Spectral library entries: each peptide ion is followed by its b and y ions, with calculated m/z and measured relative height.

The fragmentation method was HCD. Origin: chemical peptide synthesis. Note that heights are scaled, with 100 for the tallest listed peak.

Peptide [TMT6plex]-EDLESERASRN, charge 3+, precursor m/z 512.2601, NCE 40
932.441, 2.0 b6; 803.398, 4.0 b5; 716.366, 10.0 b4; 623.809, 3.0 b9²⁺; 588.784, 1.0 y10²⁺
587.324, 15.0 b3; 544.775, 3.0 b7²⁺; 531.270, 8.0 y9²⁺; 474.240, 100.0 b2; 447.231, 5.0 y4
410.207, 5.0 y7²⁺; 376.194, 2.0 y3; 359.213, 3.0 b1; 302.170, 2.0 y5²⁺; 133.061, 2.0 y1

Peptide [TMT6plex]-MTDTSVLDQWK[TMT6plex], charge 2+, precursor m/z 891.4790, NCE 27
1421.747, 12.0 y10; 1406.682, 6.0 b10; 1320.700, 5.0 y9; 1220.603, 13.0 b9; 1205.673, 34.0 y8
1104.625, 10.0 y7; 1092.544, 65.0 b8; 1017.593, 8.0 y6; 977.518, 17.0 b7; 918.525, 27.0 y5
864.433, 24.0 b6; 805.441, 22.0 y4; 765.365, 15.0 b5; 690.414, 100.0 y3; 678.333, 14.0 b4
577.285, 90.0 b3; 562.355, 26.0 y2; 462.258, 14.0 b2; 376.276, 47.0 y1; 361.211, 36.0 b1

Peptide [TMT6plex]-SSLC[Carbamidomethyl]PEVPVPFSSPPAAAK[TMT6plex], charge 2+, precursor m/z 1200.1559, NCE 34
1722.963, 7.0 y15; 1616.819, 5.0 b13; 1496.867, 7.0 y13; 1397.799, 56.0 y12; 1201.678, 69.0 y10
1198.634, 39.0 b9; 1099.566, 5.0 b8; 1002.513, 90.0 b7; 957.557, 14.0 y8; 903.444, 62.0 b6
870.525, 17.0 y7; 783.493, 100.0 y6; 686.440, 9.0 y5; 677.349, 64.0 b4; 601.343, 6.0 y10²⁺
518.350, 11.0 y3; 517.318, 26.0 b3; 447.313, 13.0 y2; 404.234, 12.0 b2; 376.276, 28.0 y1
317.202, 7.0 b1

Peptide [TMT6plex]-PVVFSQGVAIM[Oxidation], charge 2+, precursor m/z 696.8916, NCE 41
1114.646, 5.0 b9; 1043.609, 12.0 b8; 944.540, 51.0 b7; 887.519, 14.0 b6; 759.460, 19.0 b5
672.428, 38.0 b4; 525.360, 74.0 b3; 426.291, 46.0 b2; 350.174, 3.0 y3; 279.137, 27.0 y2
166.053, 100.0 y1

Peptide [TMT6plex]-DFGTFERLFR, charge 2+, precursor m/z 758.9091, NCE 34
1342.699, 25.0 b9; 1172.621, 16.0 y9; 1082.547, 5.0 b7; 1025.553, 5.0 y8; 926.446, 23.0 b6
797.403, 17.0 b5; 671.853, 17.0 b9²⁺; 650.335, 20.0 b4; 598.319, 5.0 b8²⁺; 591.373, 13.0 y4
586.814, 100.0 y9²⁺; 549.287, 9.0 b3; 541.777, 23.0 b7²⁺; 513.280, 4.0 y8²⁺; 492.266, 11.0 b2
435.271, 20.0 y3; 345.197, 65.0 b1; 322.187, 10.0 y2; 175.119, 40.0 y1